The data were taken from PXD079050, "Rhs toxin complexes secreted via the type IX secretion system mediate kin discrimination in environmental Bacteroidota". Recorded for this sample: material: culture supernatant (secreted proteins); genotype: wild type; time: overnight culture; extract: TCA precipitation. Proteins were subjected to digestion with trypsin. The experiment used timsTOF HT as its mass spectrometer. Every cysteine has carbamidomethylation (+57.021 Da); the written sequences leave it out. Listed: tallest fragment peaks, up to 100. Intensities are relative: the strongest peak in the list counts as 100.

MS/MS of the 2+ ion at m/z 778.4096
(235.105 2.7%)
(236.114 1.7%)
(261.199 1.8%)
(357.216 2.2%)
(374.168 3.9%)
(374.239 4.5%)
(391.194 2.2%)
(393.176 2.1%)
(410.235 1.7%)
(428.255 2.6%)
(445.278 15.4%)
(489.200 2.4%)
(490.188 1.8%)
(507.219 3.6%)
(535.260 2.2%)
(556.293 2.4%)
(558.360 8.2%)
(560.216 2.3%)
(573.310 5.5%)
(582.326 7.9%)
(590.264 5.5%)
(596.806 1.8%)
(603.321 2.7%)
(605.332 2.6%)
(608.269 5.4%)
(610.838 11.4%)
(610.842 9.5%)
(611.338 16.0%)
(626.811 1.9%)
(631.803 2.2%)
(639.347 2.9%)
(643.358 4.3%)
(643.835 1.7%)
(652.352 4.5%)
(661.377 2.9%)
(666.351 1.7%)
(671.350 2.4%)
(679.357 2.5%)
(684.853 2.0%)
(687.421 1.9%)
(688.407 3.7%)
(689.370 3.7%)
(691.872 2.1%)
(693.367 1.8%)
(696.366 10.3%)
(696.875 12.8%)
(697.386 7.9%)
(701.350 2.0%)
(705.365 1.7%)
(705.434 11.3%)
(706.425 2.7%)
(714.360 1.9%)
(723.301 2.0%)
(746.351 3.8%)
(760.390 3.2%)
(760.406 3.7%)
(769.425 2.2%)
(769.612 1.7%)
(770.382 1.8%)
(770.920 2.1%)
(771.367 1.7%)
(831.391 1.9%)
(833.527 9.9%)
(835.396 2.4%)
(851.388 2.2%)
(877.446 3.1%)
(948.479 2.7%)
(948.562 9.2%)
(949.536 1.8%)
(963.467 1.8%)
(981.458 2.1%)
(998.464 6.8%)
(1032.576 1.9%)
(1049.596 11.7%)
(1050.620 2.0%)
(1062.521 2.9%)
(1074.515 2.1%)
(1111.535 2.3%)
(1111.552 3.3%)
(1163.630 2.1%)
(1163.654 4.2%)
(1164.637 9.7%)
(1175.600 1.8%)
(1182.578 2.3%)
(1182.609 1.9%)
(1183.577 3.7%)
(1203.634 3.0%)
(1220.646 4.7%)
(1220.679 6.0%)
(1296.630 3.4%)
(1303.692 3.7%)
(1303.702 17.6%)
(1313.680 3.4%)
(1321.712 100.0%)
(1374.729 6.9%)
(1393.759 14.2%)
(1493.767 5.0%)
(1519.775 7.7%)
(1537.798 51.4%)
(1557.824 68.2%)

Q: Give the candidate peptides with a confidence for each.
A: YATGNTDKFLANLK
Posterior probability: 99%
Alternatives: nothing close

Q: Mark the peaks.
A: 374.239 -> y3, 445.278 -> y4, 558.360 -> y5, 705.434 -> y6, 833.527 -> y7, 948.562 -> y8, 1049.596 -> y9, 1163.654 -> y10, 582.326 -> y10 2+, 1220.679 -> y11, 610.838 -> y11 2+, 1321.712 -> y12, 696.875 -> y13 2+, 235.105 -> b2, 393.176 -> b4, 507.219 -> b5, 608.269 -> b6, 723.301 -> b7, 851.388 -> b8, 998.464 -> b9, 1111.535 -> b10, 1182.578 -> b11, 1296.630 -> b12, 705.365 -> b13 2+, 357.216 -> y3-NH3, 428.255 -> y4-NH3, 688.407 -> y6-NH3, 1032.576 -> y9-NH3, 573.310 -> y10-H2O 2+, 1203.634 -> y11-NH3, 1303.702 -> y12-H2O, 652.352 -> y12-H2O 2+, 1374.729 -> y13-H2O, 489.200 -> b5-H2O, 490.188 -> b5-NH3, 590.264 -> b6-H2O, 374.168 -> internal-TGNT, 611.338 -> y11 2+ M+1

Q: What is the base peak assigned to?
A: The peak at m/z 1321.712 is y12: the last 12 residues (TGNTDKFLANLK), charge 1+.

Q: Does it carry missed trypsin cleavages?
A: 1 missed: after K8.